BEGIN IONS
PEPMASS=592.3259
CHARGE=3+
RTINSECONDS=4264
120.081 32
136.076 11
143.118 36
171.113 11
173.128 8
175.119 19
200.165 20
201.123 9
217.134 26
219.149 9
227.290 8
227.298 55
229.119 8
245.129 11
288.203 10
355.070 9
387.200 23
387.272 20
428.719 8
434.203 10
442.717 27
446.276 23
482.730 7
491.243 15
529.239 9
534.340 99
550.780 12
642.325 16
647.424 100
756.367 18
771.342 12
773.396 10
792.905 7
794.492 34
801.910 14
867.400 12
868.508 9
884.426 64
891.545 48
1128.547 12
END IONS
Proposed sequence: LDYHLNQPFIFVLR, high
Elemental formula: C86H127N21O20
Calculated mass: 1773.9566 Da
Error: -0.4 ppm
Bonds covered: 11 of 13
Specificity: one end was not made by the enzyme
Residues whose order the peaks leave open: L1-D2, Y3-H4
Explained peaks: [(120.081, "F immonium"), (136.076, "Y immonium"), (175.119, "y1"), (201.123, "a2"), (217.134, "internal PF-CO"), (229.119, "b2"), (245.129, "internal PF"), (288.203, "y2"), (387.272, "y3"), (434.203, "b7-NH3²⁺"), (442.717, "b7²⁺"), (446.276, "y7²⁺"), (482.730, "b8-NH3²⁺"), (491.243, "b8²⁺"), (529.239, "b4"), (534.340, "y4"), (642.325, "b5"), (647.424, "y5"), (756.367, "b6"), (794.492, "y6"), (867.400, "b7-NH3"), (884.426, "b7"), (891.545, "y7"), (1128.547, "b9")]

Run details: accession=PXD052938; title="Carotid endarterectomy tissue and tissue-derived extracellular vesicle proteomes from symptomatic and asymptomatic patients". Material from Homo sapiens was analysed. Digestion enzyme: trypsin. Instrument and fragmentation method: Orbitrap Exploris 480, HCD.